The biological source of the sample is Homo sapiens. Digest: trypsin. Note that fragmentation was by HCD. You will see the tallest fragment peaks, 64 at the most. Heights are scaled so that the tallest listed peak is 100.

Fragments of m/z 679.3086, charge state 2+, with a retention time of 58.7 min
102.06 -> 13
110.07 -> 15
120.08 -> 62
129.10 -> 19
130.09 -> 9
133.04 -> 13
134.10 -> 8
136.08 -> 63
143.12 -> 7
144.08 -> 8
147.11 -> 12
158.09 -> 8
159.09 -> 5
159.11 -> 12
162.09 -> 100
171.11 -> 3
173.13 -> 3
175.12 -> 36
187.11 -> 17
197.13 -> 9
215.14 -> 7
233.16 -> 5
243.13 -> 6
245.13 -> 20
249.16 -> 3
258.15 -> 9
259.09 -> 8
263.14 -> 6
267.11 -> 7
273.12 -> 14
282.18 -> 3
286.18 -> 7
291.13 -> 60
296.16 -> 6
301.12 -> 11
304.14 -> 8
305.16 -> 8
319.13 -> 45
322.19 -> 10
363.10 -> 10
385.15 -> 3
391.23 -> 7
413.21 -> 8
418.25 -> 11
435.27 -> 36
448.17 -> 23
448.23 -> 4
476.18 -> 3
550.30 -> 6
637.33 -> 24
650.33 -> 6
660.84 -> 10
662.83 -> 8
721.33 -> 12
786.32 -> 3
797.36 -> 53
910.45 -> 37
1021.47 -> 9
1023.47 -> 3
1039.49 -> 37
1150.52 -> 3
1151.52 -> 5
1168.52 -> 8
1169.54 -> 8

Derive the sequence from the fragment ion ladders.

The precursor's neutral mass is 1356.603 Da, given m/z 679.3086 and charge 2+.

y series from the C-terminal end, starting value H2O + H+ (19.018):
y1 175.12: +156.10 = R
y2 322.19: +147.07 = F
y3 435.27: +113.08 = L/I
y4 550.30: +115.03 = D
y5 637.33: +87.03 = S
y6 797.36: +160.03 = C(+57.02)
y7 910.45: +113.09 = L/I
y8 1039.49: +129.04 = E
y9 1168.52: +129.03 = E
How far from the last y ion to MH+? 189.09 = F with the terminal +42.01

The b series goes from the N-terminus, and its starting value is a proton (1.007):
b(n) 319.13: +318.12 = a stretch that the mass alone does not identify
b(n) 448.17: +129.04 = E

The peptide assignment is [Acetyl]-FEELC[Carbamidomethyl]SDLFR, for which the calculated mass is 1356.602 Da. The steps do not tell L from I, so the letters chosen there are not shown by the ladders.

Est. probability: 99%
Fragment ions:
  175.12 y1
  322.19 y2
  435.27 y3
  550.30 y4
  637.33 y5
  797.36 y6
  910.45 y7
  1039.49 y8
  1168.52 y9
  319.13 b2
  448.17 b3
  158.09 y1-NH3
  305.16 y2-NH3
  418.25 y3-NH3
  1021.47 y8-H2O
  1150.52 y9-H2O
  301.12 b2-H2O
  162.09 a1
  291.13 a2
  215.14 int. EL-CO
  243.13 int. EL
  259.09 int. EE
  363.10 int. C[Carbamidomethyl]SD
  476.18 int. LC[Carbamidomethyl]SD
  102.06 imm E
  120.08 imm F
  133.04 imm C(cam)